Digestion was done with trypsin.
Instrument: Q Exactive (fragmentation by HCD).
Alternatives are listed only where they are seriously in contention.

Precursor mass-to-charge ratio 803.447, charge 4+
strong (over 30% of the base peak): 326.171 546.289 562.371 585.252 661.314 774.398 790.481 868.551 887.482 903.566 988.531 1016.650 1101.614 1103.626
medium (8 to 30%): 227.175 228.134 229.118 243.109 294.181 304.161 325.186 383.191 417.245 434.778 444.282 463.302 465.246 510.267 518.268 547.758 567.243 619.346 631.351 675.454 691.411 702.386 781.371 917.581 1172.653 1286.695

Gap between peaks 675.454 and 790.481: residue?
The interval measures 115.027 and matches aspartate (D), residue mass 115.027.

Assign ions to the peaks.
304.161 → y2+ +ER
417.245 → y3+ +L
546.289 → y4+ +E
661.314 → y5+ +D
774.398 → y6+ +I
887.482 → y7+ +I
988.531 → y8+ +T
1101.614 → y9+ +L
1172.653 → y10+ +A
1286.695 → y11+ +N
463.302 → b4+
562.371 → b5+ +V
675.454 → b6+ +I
790.481 → b7+ +D
903.566 → b8+ +I
1016.650 → b9+ +L
227.175 → internal LL
228.134 → internal VQ
229.118 → internal ID
243.109 → internal QN
325.186 → internal PVQ
326.171 → internal PID
383.191 → internal PIDG
465.246 → internal HVID
510.267 → internal PVQNA
585.252 → internal PIDGSD

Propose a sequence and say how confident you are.
VLLHVIDILPIDGSDPVQNALTIIDELER
Confidence: high, 99%
Also possible: none

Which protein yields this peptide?
GTPase Obg (obg, B6EL43), residues 240 to 268.

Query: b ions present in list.
b4, b5, b6, b7, b8 and b9.